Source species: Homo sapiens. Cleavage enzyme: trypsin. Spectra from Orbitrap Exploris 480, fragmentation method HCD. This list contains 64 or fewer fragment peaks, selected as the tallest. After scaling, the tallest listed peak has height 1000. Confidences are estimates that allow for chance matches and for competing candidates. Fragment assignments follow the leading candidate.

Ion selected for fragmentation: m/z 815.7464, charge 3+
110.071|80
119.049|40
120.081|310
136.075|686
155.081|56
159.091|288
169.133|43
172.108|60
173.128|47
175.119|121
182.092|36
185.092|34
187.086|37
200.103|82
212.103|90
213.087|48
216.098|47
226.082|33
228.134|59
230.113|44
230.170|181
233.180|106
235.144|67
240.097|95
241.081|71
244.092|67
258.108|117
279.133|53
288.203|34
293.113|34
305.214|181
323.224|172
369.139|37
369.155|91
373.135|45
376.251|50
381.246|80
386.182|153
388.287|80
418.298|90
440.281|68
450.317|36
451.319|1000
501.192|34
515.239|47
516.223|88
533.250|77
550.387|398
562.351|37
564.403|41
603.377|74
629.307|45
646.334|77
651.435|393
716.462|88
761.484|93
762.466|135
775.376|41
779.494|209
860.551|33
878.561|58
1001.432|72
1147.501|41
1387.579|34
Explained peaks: 120.081 is immonium F | 136.075 is immonium Y | 159.091 is immonium W | 172.108 is a2 | 182.092 is b2-H2O | 200.103 is b2 | 212.103 is int QT-H2O | 216.098 is int EN-CO | 226.082 is int EN-H2O | 228.134 is int VQ | 230.113 is int QT | 240.097 is int EQ-H2O | 244.092 is int EN | 258.108 is int EQ | 293.113 is int EY | 305.214 is intact tag | 369.155 is b3-NH3 | 373.135 is int ENE | 381.246 is y4-H2O++ | 386.182 is b3 | 451.319 is y1 | 501.192 is int NEEQ | 515.239 is b4-H2O | 516.223 is b4-NH3 | 533.250 is b4 | 550.387 is y2 | 629.307 is b5-NH3 | 646.334 is b5 | 651.435 is y3 | 761.484 is y4-H2O | 762.466 is y4-NH3 | 775.376 is b6 | 779.494 is y4 | 860.551 is y5-H2O | 878.561 is y5 | 1001.432 is b8-NH3 | 1147.501 is b9 | 1387.579 is b11-NH3
Proposed peptide: QAWFIENEEQEYVQTVK[TMTpro]
Assignment confidence: 99%
Mods: a TMTpro tag on K17
Molecular formula: C105[13C]7H166N24[15N]2O35
Matched intensity: 75%
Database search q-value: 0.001
Protein: Annexin A1 (ANXA1, P04083)
Position in protein: 10-26
Species: Homo sapiens
Stretches of unproven order: Q1-A2, N7-E9, Q10-Y12